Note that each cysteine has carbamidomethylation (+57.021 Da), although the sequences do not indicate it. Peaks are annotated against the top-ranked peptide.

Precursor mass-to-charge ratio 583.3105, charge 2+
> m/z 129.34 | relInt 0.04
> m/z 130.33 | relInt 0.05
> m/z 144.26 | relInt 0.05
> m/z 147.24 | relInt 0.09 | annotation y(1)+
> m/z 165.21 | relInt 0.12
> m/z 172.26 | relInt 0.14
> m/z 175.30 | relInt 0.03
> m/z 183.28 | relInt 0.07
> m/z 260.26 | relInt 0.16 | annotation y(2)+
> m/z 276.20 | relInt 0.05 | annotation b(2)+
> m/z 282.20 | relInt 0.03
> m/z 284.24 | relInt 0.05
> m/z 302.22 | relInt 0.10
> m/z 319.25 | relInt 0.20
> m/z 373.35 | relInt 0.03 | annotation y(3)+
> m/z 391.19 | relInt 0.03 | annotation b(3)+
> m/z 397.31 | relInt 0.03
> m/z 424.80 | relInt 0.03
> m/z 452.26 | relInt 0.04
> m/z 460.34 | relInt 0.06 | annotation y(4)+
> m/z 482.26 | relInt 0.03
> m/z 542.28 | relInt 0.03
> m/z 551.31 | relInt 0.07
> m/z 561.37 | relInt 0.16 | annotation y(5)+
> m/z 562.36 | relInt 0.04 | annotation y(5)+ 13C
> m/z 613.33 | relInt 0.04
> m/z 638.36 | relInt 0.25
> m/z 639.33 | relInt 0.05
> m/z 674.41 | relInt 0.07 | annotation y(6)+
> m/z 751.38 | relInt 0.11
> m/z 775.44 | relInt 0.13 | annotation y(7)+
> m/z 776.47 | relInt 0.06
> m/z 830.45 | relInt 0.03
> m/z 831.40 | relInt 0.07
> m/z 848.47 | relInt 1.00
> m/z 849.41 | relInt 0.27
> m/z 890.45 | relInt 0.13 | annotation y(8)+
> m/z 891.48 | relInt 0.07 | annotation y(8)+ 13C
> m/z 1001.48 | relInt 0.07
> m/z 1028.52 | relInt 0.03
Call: M[+15.9949]QDTITSLIK
ID confidence: 0.99
Other contenders: none in contention
Mods: oxidation on M1
Theoretical neutral mass: 1164.6060 Da
Intensity explained: 25%
Bond coverage: 8 of 9
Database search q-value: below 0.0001
Protein: Allophycocyanin, beta subunit (Tery_3835, Q10XZ6)
Measured neutral mass: 1164.606 Da

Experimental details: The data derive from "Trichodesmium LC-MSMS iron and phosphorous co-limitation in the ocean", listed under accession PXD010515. Taxon: Trichodesmium erythraeum IMS101. Protein cleavage by trypsin. Recorded on Orbitrap Fusion. Low-resolution MS/MS; allow 0.5 m/z on fragment masses.